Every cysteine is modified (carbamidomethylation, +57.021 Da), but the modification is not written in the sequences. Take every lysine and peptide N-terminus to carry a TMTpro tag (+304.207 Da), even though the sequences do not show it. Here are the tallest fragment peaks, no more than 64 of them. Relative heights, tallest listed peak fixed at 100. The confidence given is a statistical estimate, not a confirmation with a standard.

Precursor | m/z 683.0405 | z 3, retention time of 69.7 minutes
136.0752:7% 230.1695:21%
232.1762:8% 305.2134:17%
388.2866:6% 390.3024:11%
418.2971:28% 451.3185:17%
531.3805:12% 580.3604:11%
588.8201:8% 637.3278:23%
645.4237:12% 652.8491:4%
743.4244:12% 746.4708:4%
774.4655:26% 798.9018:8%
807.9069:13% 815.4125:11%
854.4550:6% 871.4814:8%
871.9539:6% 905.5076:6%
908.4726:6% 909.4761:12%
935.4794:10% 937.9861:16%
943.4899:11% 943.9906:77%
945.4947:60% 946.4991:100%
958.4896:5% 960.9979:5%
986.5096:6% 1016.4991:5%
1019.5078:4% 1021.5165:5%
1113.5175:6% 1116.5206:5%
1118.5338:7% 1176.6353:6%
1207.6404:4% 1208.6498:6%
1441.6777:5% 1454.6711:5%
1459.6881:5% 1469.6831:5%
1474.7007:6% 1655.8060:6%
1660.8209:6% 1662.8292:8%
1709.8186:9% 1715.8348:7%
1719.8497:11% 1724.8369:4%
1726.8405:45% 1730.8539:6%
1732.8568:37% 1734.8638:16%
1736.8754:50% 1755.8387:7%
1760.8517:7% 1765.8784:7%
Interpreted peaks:
451.3185	y1
580.3604	y2
743.4244	y3
871.4814	y4
986.5096	y5
637.3278	y7(2+)
815.4125	y10(2+)
418.2971	b1
531.3805	b2
645.4237	b3
774.4655	b4
905.5076	b5
1176.6353	b7
588.8201	b7(2+)
652.8491	b8(2+)
798.9018	b10(2+)
854.4550	y4-NH3
390.3024	a1
746.4708	a4
136.0752	imm(Y)
305.2134	intact tag
Ranked matches:
1. ILNEMRDQYEK, 99%
Molecular formula: C77[13C]14H149N19[15N]4O27S
Intensity explained: 27%
Bonds covered: 10 of 10
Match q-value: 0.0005
Precursor neutral mass: 2046.100 Da
Residues whose order the peaks leave open: none

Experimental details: Sample: Homo sapiens. Proteolysis was carried out with trypsin. These are HCD spectra acquired on Orbitrap Exploris 480.